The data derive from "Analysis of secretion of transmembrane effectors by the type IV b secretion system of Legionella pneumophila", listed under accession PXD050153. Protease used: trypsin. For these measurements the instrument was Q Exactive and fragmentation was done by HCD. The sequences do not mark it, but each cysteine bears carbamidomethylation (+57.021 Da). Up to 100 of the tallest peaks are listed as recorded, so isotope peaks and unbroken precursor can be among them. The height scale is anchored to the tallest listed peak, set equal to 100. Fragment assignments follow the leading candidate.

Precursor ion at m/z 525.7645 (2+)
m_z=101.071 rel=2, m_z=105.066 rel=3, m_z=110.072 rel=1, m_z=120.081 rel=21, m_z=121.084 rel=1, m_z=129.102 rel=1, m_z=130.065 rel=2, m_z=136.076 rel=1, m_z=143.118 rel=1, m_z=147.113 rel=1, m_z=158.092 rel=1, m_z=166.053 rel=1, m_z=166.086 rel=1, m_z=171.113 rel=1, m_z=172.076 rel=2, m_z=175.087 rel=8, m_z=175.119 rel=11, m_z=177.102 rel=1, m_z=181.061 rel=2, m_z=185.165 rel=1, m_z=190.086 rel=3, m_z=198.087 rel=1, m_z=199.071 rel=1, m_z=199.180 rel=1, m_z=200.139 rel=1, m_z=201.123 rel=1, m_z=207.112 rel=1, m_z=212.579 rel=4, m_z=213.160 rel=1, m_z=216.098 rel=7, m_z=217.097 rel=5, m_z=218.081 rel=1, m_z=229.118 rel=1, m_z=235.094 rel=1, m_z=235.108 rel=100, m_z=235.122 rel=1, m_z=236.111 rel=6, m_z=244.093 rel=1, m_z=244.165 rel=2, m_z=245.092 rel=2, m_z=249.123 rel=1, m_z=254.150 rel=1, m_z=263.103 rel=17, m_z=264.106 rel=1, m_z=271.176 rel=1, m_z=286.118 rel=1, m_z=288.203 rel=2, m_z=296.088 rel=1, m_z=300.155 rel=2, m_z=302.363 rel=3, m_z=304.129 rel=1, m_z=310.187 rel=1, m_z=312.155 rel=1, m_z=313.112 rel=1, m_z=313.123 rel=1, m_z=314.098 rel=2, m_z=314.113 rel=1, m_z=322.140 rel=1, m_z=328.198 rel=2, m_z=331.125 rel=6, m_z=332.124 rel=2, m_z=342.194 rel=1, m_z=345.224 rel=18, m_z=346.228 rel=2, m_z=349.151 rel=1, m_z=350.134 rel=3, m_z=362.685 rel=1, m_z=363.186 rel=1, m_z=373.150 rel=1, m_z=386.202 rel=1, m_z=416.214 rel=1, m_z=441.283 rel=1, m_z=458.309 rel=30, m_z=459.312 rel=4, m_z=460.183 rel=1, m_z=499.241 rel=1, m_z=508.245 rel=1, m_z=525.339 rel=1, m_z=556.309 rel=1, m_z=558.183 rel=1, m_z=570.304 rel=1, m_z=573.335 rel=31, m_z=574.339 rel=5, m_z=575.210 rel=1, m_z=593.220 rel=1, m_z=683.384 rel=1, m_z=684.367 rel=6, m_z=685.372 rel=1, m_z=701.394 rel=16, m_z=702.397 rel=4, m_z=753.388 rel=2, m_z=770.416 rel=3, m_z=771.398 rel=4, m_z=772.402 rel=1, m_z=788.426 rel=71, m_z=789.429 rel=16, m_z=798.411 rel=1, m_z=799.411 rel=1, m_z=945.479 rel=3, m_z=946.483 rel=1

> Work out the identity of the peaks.
101.071 Imm-Q, 120.081 Imm-F, 121.084 Imm-F 13C, 143.118 IG-CO internal, 158.092 y1-NH3, 171.113 IG internal, 175.119 y1, 198.087 SQ-H2O internal, 201.123 DI-CO internal, 216.098 SQ internal, 229.118 DI internal, 235.108 a2, 236.111 a2 13C, 244.093 QD internal, 245.092 b2-H2O, 263.103 b2, 264.106 b2 13C, 271.176 y2-NH3, 288.203 y2, 313.112 SQD-H2O internal, 322.140 a3, 328.198 y3-NH3, 331.125 SQD internal, 332.124 b3-H2O, 342.194 y6-H2O 2+, 345.224 y3, 346.228 y3 13C, 350.134 b3, 386.202 y7-NH3 2+, 441.283 y4-NH3, 458.309 y4, 459.312 y4 13C, 460.183 b4-H2O, 556.309 y5-NH3, 573.335 y5, 574.339 y5 13C, 575.210 b5-H2O, 593.220 b5, 683.384 y6-H2O, 684.367 y6-NH3, 685.372 y6-NH3 13C, 701.394 y6, 702.397 y6 13C, 770.416 y7-H2O, 771.398 y7-NH3, 772.402 y7-NH3 13C, 788.426 y7, 789.429 y7 13C

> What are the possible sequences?
DFSQDIGIR (secure, 99%)

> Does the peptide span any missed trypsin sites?
Zero missed sites.